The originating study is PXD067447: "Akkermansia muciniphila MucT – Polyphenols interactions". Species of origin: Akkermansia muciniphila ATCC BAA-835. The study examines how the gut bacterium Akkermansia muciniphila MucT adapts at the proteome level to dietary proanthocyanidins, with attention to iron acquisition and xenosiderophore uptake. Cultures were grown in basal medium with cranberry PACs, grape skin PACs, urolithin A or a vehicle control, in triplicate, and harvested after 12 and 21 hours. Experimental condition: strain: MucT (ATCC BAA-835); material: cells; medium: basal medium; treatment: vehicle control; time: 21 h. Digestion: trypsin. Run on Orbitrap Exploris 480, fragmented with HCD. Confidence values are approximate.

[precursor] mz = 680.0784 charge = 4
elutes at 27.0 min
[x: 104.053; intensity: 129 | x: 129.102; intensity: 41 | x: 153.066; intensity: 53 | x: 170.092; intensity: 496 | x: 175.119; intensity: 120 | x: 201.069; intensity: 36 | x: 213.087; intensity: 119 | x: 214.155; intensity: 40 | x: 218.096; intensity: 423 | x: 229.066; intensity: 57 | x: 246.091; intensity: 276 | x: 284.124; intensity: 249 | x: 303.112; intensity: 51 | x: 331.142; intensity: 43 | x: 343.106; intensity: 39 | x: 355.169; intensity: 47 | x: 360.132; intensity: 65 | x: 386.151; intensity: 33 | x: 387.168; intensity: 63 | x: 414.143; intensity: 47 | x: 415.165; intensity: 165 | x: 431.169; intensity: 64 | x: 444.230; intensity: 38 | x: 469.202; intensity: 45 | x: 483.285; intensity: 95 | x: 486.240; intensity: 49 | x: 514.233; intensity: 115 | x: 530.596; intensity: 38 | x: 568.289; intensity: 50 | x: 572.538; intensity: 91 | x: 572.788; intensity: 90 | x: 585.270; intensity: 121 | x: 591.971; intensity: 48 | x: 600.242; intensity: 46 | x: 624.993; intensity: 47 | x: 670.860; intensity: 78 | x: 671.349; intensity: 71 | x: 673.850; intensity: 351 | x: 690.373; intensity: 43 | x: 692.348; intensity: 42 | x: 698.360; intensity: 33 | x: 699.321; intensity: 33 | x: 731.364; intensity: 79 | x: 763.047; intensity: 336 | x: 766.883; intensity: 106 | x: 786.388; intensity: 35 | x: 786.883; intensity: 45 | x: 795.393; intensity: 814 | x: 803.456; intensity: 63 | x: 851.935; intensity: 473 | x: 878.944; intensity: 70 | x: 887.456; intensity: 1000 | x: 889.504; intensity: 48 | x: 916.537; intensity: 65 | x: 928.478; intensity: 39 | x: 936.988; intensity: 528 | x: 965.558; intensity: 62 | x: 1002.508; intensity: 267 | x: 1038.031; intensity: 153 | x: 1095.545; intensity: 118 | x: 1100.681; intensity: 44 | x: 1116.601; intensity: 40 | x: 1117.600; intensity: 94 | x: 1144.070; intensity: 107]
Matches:
- NMGGAPDAMVAIGADHEDIAIREAHR: 99%
Modifications: none | Chemical formula: C112H181N37O38S2 | Calculated monoisotopic mass: 2716.2810 Da | Mass error: +1.3 ppm | Explained intensity: 79% | Bonds covered: 16 of 25 | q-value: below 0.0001 | From protein: Small ribosomal subunit protein uS2 (rpsB, B2UPX6) | Measured neutral mass: 2716.284 Da
Annotated peaks:
* 887.456 = y16^2
* 795.393 = y14^2
* 936.988 = y17^2
* 851.935 = y15^2
* 218.096 = a2
* 673.850 = y11^2
* 763.047 = y21^3
* 246.091 = b2
* 1002.508 = y18^2
* 284.124 = int APD
* 415.165 = int PDAM
* 1038.031 = y19^2
* 104.053 = M immonium
* 585.270 = int PDAMVA
* 175.119 = y1
* 213.087 = int PD
* 1095.545 = y20^2
* 514.233 = int PDAMV
* 1144.070 = y21^2
* 766.883 = y13^2
* 483.285 = y8^2
* 731.364 = y12^2
* 878.944 = y16-17^2
* 360.132 = b4
* 431.169 = b5
* 965.558 = y8
* 229.066 = b2-17
* 303.112 = b3
* 568.289 = y15^3
* 591.971 = y16^3
* 414.143 = b5-17
* 624.993 = y17^3
* 786.883 = y14-17^2
* 692.348 = y19^3
* 928.478 = y17-17^2
* 343.106 = b4-17
* 530.596 = y14^3
* 786.388 = y14-18^2